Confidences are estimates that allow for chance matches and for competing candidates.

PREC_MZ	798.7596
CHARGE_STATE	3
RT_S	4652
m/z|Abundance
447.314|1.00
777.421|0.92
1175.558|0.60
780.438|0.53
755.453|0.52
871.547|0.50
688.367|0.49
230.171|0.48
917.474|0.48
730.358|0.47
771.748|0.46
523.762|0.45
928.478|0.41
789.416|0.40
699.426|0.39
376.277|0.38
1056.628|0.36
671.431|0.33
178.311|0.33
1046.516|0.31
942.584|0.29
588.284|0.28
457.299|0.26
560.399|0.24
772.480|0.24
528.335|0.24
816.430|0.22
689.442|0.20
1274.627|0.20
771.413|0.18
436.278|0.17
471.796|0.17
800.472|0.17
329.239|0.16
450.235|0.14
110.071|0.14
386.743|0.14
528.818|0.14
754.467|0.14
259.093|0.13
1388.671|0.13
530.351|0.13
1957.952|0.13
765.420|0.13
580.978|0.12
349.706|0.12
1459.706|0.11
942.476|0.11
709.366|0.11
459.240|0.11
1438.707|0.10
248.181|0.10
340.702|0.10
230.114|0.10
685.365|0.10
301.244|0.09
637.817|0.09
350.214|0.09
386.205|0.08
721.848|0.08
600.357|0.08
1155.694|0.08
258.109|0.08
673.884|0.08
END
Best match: [TMT6plex]-VQAC[Carbamidomethyl]TQEEVNAVM[Oxidation]ELAK[TMT6plex] - fairly confident
PTMs: a TMT 6/10/11-plex tag on the N-terminus, carbamidomethylation on C4, oxidation on M13 and a TMT 6/10/11-plex tag on K17 | Molecular formula: C95[13C]8H174N24[15N]2O34S2 | Calculated mass: 2393.2336 Da | Mass error: +9.7 ppm | Share of listed intensity explained: 53% | Backbone bonds with an ion: 15 of 16 | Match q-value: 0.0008 | Order not fixed by the main ion series: V12-M13
Identified fragments: 376.277 y1; 447.314 y2; 560.399 y3; 689.442 y4; 329.239 b1; 457.299 b2; 528.335 b3; 688.367 b4; 789.416 b5; 917.474 b6; 1046.516 b7; 1175.558 b8; 1274.627 b9; 1388.671 b10; 1459.706 b11; 671.431 y4-H2O; 772.480 y5-CH4SO; 871.547 y6-CH4SO; 942.584 y7-CH4SO; 1056.628 y8-CH4SO; 1155.694 y9-CH4SO; 301.244 a1; 777.421 precursor-CH4SO 3+; 230.171 cleaved tag

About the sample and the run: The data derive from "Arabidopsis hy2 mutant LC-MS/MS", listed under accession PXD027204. Sample origin: Arabidopsis thaliana. Recorded for this sample: strain: Col-4; material: seedlings; genotype: wild type; medium: half-strength Murashige and Skoog, 1% sucrose, agar; fraction: 5. Proteins were proteolysed with trypsin. Instrument: Orbitrap Fusion Lumos; fragmentation: HCD.